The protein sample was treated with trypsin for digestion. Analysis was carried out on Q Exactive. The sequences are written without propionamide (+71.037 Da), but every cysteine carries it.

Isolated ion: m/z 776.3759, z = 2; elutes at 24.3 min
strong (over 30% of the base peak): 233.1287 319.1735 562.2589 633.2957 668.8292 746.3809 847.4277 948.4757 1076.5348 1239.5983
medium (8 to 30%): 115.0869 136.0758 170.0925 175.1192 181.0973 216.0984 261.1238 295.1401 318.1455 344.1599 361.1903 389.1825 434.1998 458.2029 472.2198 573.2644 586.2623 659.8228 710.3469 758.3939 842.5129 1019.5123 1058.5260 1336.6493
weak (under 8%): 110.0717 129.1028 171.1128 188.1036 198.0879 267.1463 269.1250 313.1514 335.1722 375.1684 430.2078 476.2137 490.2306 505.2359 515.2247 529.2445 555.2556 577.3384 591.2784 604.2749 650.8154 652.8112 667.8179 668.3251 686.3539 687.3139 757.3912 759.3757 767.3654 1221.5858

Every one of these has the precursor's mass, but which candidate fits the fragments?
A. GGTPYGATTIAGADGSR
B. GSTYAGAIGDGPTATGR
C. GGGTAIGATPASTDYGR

Option A: GGTPYGATTIAGADGSR. b and y ions matched: 18 for A, 1 for B and 3 for C.

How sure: high, 99%
Peak annotations: 175.1192 (y1); 319.1735 (y3); 434.1998 (y4); 505.2359 (y5); 562.2589 (y6); 633.2957 (y7); 746.3809 (y8); 847.4277 (y9); 948.4757 (y10); 1019.5123 (y11); 1076.5348 (y12); 1239.5983 (y13); 1336.6493 (y14); 668.8292 (y14++); 216.0984 (b3); 313.1514 (b4); 476.2137 (b5); 604.2749 (b7); 1058.5260 (y12-H2O); 1221.5858 (y13-H2O); 659.8228 (y14-H2O++); 710.3469 (y15-H2O++); 198.0879 (b3-H2O); 295.1401 (b4-H2O); 458.2029 (b5-H2O); 515.2247 (b6-H2O); 586.2623 (b7-H2O); 687.3139 (b8-H2O); 188.1036 (a3); 767.3654 (prec-H2O++); 233.1287 (int. PY-CO); 261.1238 (int. PY); 318.1455 (int. PYG); 389.1825 (int. PYGA); 490.2306 (int. PYGAT); 591.2784 (int. PYGATT); 136.0758 (Y immonium)